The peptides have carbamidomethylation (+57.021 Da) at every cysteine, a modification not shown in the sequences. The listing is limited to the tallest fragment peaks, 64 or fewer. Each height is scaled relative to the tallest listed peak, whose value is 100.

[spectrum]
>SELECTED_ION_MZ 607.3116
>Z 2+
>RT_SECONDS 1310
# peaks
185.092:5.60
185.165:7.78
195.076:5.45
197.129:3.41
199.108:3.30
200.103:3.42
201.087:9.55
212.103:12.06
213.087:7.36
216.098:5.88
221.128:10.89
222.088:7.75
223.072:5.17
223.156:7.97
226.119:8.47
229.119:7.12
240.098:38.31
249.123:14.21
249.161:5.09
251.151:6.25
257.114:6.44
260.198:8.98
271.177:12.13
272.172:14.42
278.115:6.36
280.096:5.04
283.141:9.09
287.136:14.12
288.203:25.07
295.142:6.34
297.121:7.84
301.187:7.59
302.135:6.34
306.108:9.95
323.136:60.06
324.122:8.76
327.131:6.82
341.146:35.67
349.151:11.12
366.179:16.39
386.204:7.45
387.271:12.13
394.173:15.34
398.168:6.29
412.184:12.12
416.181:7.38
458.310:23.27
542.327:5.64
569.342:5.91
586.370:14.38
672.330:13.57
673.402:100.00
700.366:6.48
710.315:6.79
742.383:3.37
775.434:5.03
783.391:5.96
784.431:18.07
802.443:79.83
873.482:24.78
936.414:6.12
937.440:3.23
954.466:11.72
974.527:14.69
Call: [-17.0265]-QQTAESQAVIR
Confidence in the match: 0.99
Elemental formula: C50H84N16O19 | Calculated monoisotopic mass: 1212.6099 Da | Mass error: -1.0 ppm | Bonds covered: 8 of 10 | Observed mass: 1212.609 Da | Residues the ladder does not order: Q1-Q2, I10-R11
Fragment matches: 673.402 y6, 802.443 y7, 323.136 b3-18, 240.098 b2, 341.146 b3, 288.203 y2, 873.482 y8, 458.310 y4, 784.431 y7-18, 394.173 b4-18, 974.527 y9, 586.370 y5, 287.136 internal SQA, 387.271 y3, 271.177 y2-17, 412.184 b4, 212.103 a2, 201.087 internal AE, 324.122 b3-17, 222.088 b2-18, 386.204 internal SQAV, 416.181 internal AESQ, 302.135 internal TAE, 569.342 y5-17, 216.098 internal SQ, 223.072 b2-17, 200.103 internal QA

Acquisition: Sample conditions: organism: Escherichia coli prey with Bdellovibrio bacteriovorus predator; strain: B. bacteriovorus HD100 Δbd0875 on E. coli S17-1; material: empty bdelloplasts enriched by Percoll gradient; genotype: predator deletion of bd0875 (MIDAS adhesin). The proteins were cleaved with trypsin. These are HCD spectra acquired on Q Exactive.